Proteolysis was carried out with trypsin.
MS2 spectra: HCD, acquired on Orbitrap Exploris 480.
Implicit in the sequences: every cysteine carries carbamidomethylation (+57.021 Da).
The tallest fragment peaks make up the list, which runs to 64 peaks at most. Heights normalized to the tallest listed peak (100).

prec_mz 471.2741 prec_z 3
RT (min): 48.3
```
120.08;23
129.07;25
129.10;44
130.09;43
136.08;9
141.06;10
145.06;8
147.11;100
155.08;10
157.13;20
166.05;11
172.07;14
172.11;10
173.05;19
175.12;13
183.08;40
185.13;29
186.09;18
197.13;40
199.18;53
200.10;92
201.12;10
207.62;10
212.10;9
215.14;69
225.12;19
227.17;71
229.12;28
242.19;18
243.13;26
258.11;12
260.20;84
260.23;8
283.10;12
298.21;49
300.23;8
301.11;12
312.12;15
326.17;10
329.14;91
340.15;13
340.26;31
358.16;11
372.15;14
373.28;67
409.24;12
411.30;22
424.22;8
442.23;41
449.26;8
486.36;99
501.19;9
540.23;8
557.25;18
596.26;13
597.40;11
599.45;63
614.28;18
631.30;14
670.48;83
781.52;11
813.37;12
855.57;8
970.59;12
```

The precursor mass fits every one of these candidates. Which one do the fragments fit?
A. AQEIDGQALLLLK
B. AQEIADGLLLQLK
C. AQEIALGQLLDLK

The answer is AQEIDGQALLLLK, option A. Matching the b and y ions to the spectrum gives 14 for A, 6 for B and 6 for C.

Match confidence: 0.99
Assigned peaks: {"129.10": "y(1)-H2O", "130.09": "y(1)-NH3", "145.06": "internal DG-CO", "147.11": "y(1)", "157.13": "internal AL-CO", "172.11": "a(2)", "173.05": "internal DG", "183.08": "b(2)-NH3", "185.13": "internal AL", "186.09": "internal GQ", "199.18": "internal LL-CO", "200.10": "b(2)", "201.12": "internal ID-CO", "215.14": "internal EI-CO", "225.12": "internal EI-H2O", "227.17": "internal LL", "229.12": "internal ID", "242.19": "y(2)-H2O", "243.13": "internal EI", "258.11": "internal QE", "260.20": "y(2)", "298.21": "internal ALL", "300.23": "y(5)^2", "301.11": "internal DGQ", "312.12": "b(3)-NH3", "329.14": "b(3)", "340.26": "internal LLL", "372.15": "internal DGQA", "373.28": "y(3)", "424.22": "b(4)-H2O", "442.23": "b(4)", "486.36": "y(4)", "540.23": "b(5)-NH3", "557.25": "b(5)", "596.26": "b(6)-H2O", "599.45": "y(5)", "614.28": "b(6)", "670.48": "y(6)", "781.52": "y(7)-NH3", "813.37": "b(8)", "970.59": "y(9)"}